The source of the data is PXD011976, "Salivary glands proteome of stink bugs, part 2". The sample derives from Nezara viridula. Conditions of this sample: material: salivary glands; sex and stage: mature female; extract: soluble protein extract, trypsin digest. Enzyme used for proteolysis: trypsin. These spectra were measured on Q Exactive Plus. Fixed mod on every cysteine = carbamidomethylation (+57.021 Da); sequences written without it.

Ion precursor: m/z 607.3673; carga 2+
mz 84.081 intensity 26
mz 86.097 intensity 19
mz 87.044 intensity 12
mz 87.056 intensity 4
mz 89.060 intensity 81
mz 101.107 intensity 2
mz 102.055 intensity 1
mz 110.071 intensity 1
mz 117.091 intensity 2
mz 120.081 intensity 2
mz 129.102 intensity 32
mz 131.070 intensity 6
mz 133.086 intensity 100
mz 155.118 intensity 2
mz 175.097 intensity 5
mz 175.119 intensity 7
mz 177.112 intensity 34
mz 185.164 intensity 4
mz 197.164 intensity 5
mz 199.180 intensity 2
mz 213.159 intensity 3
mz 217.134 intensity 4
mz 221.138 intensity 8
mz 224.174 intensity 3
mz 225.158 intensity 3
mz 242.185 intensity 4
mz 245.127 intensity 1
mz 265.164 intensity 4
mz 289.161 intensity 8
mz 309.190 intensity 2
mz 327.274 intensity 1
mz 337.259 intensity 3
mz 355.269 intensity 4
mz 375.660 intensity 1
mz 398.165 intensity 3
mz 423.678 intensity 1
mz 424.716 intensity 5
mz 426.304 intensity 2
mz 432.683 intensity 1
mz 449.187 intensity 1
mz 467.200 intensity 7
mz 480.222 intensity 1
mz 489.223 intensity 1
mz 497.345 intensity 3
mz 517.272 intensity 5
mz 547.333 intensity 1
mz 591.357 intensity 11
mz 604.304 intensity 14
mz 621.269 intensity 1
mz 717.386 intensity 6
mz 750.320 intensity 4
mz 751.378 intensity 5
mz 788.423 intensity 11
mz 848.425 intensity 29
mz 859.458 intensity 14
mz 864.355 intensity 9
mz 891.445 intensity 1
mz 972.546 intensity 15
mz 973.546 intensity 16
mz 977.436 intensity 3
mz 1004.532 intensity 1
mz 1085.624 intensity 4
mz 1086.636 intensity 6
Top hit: KLLAALSGLGDR
ID confidence: 99%
Calculated mass: 1212.7190 Da | Precursor error: +0.8 ppm | Cleavages seen: 8 of 11 | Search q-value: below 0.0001
Peaks accounted for:
84.081 immonium K-NH3
86.097 immonium L/I
973.546 y10 iso1
972.546 y10
604.304 y6
859.458 y9
788.423 y8
175.119 y1
717.386 y7
1086.636 y11 iso1
517.272 y5
1085.624 y11
242.185 b2
355.269 b3
337.259 b3-H2O
497.345 b5
225.158 b2-NH3
224.174 b2-H2O
101.107 a1
426.304 b4
327.274 a3